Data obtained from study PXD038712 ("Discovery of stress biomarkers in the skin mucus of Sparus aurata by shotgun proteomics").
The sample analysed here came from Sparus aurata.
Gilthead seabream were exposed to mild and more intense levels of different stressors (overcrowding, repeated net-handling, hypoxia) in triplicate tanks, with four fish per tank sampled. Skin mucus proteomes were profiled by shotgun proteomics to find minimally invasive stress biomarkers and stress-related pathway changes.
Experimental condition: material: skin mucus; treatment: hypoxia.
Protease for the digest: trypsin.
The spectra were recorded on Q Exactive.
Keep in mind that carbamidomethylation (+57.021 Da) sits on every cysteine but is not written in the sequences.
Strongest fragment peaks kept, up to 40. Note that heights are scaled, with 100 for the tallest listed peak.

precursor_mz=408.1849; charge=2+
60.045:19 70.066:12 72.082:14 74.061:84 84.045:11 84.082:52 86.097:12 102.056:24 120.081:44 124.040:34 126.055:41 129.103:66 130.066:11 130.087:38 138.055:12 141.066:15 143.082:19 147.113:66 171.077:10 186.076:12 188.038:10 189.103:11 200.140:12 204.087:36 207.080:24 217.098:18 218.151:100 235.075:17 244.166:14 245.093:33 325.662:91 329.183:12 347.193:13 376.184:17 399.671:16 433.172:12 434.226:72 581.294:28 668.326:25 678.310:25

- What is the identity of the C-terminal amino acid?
  The residue is lysine (K).

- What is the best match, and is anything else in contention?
  M(ox)SFSEAK (99%)

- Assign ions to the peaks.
  - y1 +K, 147.113
- y2 +A, 218.151
- y3 +E, 347.193
- y4 +S, 434.226
- y5 +F, 581.294
- y6 +S, 668.326
- b2 +M(ox)S, 235.075
- y1-H2O, 129.103
- y1-NH3, 130.087
- y2-H2O, 200.140
- y3-H2O, 329.183
- y6-H2O++, 325.662
- b2-CH4SO, 171.077
- a2, 207.080
- precursor-CH4SO++, 376.184
- precursor-NH3++, 399.671
- Imm-S, 60.045
- Imm-E-H2O, 84.045
- Imm-K-NH3, 84.082
- Imm-E, 102.056
- Imm-F, 120.081

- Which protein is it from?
  Desmoplakin b (LOC115591463, A0A671W225), residues 2248 to 2254.

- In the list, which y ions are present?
  y1, y2, y3, y4, y5 and y6.

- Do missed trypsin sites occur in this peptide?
  No, none.